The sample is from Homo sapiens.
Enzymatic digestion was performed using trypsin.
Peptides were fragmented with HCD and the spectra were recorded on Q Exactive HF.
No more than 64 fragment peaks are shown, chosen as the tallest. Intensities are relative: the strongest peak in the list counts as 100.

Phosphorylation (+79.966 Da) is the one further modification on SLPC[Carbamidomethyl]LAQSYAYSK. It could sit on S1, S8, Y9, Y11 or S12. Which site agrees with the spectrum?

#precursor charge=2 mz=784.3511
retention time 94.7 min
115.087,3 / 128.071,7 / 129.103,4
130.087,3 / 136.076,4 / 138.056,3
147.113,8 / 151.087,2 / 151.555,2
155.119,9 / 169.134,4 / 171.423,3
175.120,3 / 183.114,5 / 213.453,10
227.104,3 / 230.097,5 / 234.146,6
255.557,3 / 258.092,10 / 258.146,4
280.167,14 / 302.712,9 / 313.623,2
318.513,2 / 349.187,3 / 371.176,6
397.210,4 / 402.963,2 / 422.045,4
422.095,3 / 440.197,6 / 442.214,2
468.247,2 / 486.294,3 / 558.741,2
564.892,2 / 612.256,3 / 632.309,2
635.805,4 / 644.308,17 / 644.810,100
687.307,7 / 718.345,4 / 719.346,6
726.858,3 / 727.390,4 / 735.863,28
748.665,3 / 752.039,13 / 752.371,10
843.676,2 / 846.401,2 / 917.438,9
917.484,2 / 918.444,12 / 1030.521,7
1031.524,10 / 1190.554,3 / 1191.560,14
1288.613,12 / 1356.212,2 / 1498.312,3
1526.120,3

Modification site S1, peptide S[Phospho]LPC[Carbamidomethyl]LAQSYAYSK. Localization to S1 is in line with y11^2+ at 644.308, y8 at 917.438 and y9 at 1030.521; localization to S8 is not. Placement on S1 fits y11^2+ at 644.308, y8 at 917.438 and y9 at 1030.521; placement on Y9 does not. When tested against y11^2+ at 644.308, y8 at 917.438 and y9 at 1030.521, the placement at S1 holds and the placement at Y11 does not.

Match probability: 99%
Fragment annotation: 129.10 y1-H2O, 130.09 y1-NH3, 136.08 imm Y, 147.11 y1, 183.11 b2-H3PO4, 234.15 y2, 280.17 b3-H3PO4, 371.18 internal LPC[Carbamidomethyl], 397.21 y3, 440.20 b4-H3PO4, 442.21 internal PC[Carbamidomethyl]LA, 468.25 y4, 644.31 y11^2+, 718.35 y6, 846.40 y7, 917.44 y8, 1030.52 y9, 1190.55 y10